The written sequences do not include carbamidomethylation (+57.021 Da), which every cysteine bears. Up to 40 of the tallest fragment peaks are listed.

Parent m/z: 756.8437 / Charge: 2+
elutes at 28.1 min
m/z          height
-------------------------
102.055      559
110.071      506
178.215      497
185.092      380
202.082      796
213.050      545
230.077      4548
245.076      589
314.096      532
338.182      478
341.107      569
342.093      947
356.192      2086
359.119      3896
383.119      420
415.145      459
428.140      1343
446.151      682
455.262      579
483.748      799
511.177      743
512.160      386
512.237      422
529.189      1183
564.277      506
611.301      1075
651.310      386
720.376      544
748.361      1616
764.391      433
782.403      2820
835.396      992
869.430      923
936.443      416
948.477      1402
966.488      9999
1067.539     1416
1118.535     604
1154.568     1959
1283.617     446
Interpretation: NDESTPSPTEVHSL
Probability: 0.99
PTMs: none; Monoisotopic mass: 1511.6740 Da; Error: -0.7 ppm; Share of listed intensity explained: 85%; Backbone bonds with an ion: 8 of 13; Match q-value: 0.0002; Cleavage: one end was not made by the enzyme; Residues the ladder does not order: N1-D2, P8-E10, H12-L14
Fragment annotation:
356.192	y3
455.262	y4
782.403	y7
869.430	y8
966.488	y9
483.748	y9^2
1067.539	y10
1154.568	y11
1283.617	y12
230.077	b2
359.119	b3
446.151	b4
338.182	y3-18
764.391	y7-18
948.477	y9-18
213.050	b2-17
341.107	b3-18
342.093	b3-17
428.140	b4-18
529.189	b5-18
202.082	a2
185.092	int(PS)
245.076	int(DE)
512.237	int(PSPTE)
564.277	int(PTEVH)
611.301	int(PSPTEV)
651.310	int(PTEVHS)
102.055	E immonium
110.071	H immonium

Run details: Sample details: run type: standard; material: synthetic tryptic peptide pool. Instrument and fragmentation method: Orbitrap Fusion ETD, HCD. Source: synthetic peptides.